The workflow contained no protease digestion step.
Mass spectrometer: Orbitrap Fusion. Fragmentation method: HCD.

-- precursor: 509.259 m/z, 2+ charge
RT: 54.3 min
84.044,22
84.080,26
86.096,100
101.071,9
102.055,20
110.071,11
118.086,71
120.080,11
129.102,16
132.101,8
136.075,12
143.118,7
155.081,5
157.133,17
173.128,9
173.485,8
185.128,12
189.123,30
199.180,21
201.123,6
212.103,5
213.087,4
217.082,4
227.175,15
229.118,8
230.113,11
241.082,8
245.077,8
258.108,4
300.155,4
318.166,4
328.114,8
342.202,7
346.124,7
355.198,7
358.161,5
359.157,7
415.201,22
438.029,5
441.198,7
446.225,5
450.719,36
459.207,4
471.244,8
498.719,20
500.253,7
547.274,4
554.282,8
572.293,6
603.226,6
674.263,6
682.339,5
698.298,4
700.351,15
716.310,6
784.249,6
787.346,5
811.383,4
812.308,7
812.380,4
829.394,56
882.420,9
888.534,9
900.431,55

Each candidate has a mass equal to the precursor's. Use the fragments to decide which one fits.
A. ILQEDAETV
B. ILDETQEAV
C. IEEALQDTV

It is B, ILDETQEAV. Matched b and y ions: 3 for A, 12 for B and 2 for C.

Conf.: near certain
Matched peaks: 84.04 imm E-H2O | 86.10 imm L/I | 101.07 imm Q | 102.06 imm E | 118.09 y1 | 189.12 y2 | 199.18 a2 | 201.12 internal LD-CO | 212.10 internal TQ-H2O | 217.08 internal DE-CO | 227.18 b2 | 229.12 internal LD | 230.11 internal TQ | 245.08 internal DE | 258.11 internal QE | 300.16 y3-H2O | 318.17 y3 | 328.11 internal DET-H2O | 342.20 b3 | 346.12 internal DET | 358.16 internal LDE | 359.16 internal ETQ | 446.23 y4 | 459.21 internal LDET | 471.24 b4 | 500.25 prec-H2O 2+ | 547.27 y5 | 554.28 b5-H2O | 572.29 b5 | 682.34 b6-H2O | 700.35 b6 | 811.38 b7-H2O | 812.38 b7-H2O 13C | 829.39 b7 | 882.42 b8-H2O | 900.43 b8